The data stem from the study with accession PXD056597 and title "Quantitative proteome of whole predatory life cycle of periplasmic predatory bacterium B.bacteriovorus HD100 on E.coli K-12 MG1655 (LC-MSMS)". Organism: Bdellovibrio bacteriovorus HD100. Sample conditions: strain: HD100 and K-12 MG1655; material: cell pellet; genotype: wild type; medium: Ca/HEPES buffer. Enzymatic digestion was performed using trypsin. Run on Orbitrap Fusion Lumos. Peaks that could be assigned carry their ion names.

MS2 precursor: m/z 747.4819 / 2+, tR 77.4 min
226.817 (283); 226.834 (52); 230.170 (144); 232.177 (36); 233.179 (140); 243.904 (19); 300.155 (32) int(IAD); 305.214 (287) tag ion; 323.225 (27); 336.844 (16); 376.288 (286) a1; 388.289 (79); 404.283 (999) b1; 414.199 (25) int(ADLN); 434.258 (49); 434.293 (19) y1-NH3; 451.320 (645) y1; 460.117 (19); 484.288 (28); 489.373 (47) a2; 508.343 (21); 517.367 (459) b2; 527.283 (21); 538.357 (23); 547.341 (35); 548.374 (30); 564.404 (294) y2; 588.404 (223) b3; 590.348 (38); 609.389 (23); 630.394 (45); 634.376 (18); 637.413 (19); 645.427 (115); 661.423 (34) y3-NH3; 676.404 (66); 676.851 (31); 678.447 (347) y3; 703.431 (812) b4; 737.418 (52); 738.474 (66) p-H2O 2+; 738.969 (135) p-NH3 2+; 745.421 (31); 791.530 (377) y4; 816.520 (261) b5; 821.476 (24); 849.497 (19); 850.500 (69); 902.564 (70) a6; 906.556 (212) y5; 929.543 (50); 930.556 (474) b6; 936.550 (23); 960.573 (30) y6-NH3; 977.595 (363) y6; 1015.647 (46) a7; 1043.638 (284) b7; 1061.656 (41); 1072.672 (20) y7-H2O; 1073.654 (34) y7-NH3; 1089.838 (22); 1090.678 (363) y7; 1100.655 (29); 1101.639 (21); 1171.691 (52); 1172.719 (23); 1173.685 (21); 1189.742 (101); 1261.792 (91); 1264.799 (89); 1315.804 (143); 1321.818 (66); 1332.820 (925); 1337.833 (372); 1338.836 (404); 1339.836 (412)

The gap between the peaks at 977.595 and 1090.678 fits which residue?
Peak-to-peak difference 113.083; matches leucine or isoleucine (L/I), residue mass 113.084.

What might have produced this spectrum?
(+304.21)-VIADLNLK(+304.21)
Assignment confidence: 99%
Looks chimeric with: (+304.21)-GLDFIPPK(+304.21) [z=2] - 548.37: y2, 590.35: b3, 645.43: y3, 737.42: b4, 850.50: b5